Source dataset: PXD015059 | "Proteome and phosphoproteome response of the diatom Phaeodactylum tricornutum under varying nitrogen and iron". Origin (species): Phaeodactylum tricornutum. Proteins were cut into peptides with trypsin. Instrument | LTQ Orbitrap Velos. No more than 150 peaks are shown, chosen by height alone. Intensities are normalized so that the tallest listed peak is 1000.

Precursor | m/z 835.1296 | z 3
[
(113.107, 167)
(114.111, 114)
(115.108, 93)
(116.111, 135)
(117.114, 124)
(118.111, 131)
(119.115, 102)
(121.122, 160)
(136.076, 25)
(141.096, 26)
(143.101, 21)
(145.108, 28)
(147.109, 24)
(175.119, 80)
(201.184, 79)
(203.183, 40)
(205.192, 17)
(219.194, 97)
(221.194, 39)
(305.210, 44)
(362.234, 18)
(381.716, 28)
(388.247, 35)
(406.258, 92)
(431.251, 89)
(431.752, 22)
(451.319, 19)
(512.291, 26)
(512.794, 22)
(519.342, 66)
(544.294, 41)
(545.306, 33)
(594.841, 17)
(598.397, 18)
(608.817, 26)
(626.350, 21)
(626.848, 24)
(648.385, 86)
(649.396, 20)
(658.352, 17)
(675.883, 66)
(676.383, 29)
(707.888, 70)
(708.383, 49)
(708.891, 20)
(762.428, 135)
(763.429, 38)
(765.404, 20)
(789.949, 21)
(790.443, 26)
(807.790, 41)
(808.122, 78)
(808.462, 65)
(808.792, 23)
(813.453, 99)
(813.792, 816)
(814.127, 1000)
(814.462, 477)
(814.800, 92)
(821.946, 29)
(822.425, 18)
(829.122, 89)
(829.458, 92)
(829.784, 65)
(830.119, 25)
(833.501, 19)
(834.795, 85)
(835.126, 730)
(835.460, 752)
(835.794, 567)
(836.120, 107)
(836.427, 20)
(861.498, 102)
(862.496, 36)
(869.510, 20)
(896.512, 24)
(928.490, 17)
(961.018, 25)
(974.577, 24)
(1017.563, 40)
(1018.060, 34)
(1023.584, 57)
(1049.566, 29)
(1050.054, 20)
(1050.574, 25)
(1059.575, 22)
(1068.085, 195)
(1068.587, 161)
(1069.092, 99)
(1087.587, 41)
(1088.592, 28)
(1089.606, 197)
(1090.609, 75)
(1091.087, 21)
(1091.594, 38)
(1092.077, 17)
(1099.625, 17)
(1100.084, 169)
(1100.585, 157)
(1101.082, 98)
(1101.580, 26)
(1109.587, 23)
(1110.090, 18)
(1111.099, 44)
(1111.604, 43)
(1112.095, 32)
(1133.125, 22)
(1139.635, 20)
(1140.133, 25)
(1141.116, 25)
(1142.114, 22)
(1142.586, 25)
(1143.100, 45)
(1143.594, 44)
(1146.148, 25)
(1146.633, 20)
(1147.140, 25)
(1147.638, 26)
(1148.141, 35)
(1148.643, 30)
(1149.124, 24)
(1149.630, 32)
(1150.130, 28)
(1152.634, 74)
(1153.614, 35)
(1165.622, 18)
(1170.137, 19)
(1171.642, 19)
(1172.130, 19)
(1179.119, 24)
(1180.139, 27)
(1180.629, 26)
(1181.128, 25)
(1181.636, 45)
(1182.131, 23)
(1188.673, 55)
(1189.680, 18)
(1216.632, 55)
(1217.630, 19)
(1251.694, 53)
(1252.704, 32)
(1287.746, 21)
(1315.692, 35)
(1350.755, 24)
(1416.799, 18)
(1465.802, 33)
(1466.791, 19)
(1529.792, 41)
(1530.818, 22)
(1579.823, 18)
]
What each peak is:
ion	m/z
y1+	175.119
y6+	1087.587
y6++	544.294
y7+	1216.632
y7++	608.817
y8+	1315.692
y8++	658.352
y9++	707.888
y10+	1529.792
y10++	765.404
y11++	821.946
y13++	928.490
y15++	1049.566
b1+	406.258
b2+	519.342
b3+	648.385
b4+	762.428
b5+	861.498
b6+	974.577
b7+	1089.606
b8+	1188.673
b9+	1287.746
b10+	1416.799
y6-CH4SO+	1023.584
y7-CH4SO+	1152.634
y8-CH4SO+	1251.694
y8-CH4SO++	626.350
y9-CH4SO++	675.883
y10-CH4SO+	1465.802
y15-CH4SO++	1017.563
b8-NH3+	1171.642
b14-H2O++	1091.594
b14-NH3++	1092.077
a5+	833.501
prec-CH4SO+++	813.792
prec-H2O+++	829.122
prec+++	835.126
intact tag	305.210
tag reporter	113.107
tag reporter	114.111
tag reporter	115.108
tag reporter	116.111
tag reporter	117.114
tag reporter	118.111
tag reporter	119.115
tag reporter	121.122
y8-CH4SO++ iso1	626.848
y9-CH4SO++ iso1	676.383
b4+ iso1	763.429
prec-CH4SO+++ iso1	814.127
prec-CH4SO+++ iso2	814.462
prec-CH4SO+++ iso3	814.800
prec-H2O+++ iso1	829.458
prec+++ iso1	835.460
prec+++ iso2	835.794
b5+ iso1	862.496
y15-CH4SO++ iso1	1018.060
y6+ iso1	1088.592
b7+ iso1	1090.609
b8+ iso1	1189.680
y7+ iso1	1217.630
y8-CH4SO+ iso1	1252.704
Suggested sequence: (itraq8)-TLENVLDVVEGM(ox)K(itraq8)FER
Match confidence: 99%
Mass error: +2.2 ppm; Matched intensity: 69%; Bond coverage: 11 of 15; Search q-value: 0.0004; Taxon: Phaeodactylum tricornutum